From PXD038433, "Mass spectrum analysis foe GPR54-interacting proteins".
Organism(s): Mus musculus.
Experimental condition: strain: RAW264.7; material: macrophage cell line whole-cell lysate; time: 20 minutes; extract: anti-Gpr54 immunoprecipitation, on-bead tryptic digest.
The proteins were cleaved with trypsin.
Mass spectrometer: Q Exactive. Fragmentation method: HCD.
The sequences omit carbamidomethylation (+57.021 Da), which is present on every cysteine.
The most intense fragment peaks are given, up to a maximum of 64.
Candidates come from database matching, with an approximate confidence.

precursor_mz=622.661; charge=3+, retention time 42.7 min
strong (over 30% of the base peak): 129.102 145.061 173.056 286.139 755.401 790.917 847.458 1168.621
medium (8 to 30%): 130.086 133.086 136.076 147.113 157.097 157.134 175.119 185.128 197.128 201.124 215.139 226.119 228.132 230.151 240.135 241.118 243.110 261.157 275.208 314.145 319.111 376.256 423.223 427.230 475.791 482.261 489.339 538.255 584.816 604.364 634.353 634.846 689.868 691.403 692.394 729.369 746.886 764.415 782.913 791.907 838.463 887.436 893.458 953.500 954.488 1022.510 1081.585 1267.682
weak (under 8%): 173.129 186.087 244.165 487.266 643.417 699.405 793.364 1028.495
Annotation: y1+ = 147.11 | y2+ = 275.21 | y3+ = 376.26 | y4+ = 489.34 | y5+ = 604.36 | y6+ = 691.40 | y7+ = 838.46 | y8+ = 953.50 | y9+ = 1081.59 | y10+ = 1168.62 | y10++ = 584.82 | y11+ = 1267.68 | y11++ = 634.35 | y13++ = 755.40 | y14++ = 790.92 | y15++ = 847.46 | b1+ = 173.06 | b2+ = 286.14 | b9+ = 1028.50 | y1-H2O+ = 129.10 | y1-NH3+ = 130.09 | y12-NH3++ = 689.87 | y13-NH3++ = 746.89 | a1+ = 145.06 | internal LA-CO = 157.13 | internal LA = 185.13 | internal AN = 186.09 | internal IT-H2O = 197.13 | internal IT = 215.14 | internal QV = 228.13 | internal TK = 230.15 | internal NQ = 243.11 | internal ANQ = 314.15 | internal LANQ = 427.23
Leading candidate: [Carbamyl]-ELANQVSKDFSDITKK (very likely)
Modifications: carbamylation on the N-terminus; Monoisotopic mass: 1864.9531 Da; Bonds covered: 14 of 15; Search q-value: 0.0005; Protein match: Nucleolar RNA helicase 2 (Ddx21, Q9JIK5); Protein positions: 343-358; Protein's organism: Mus musculus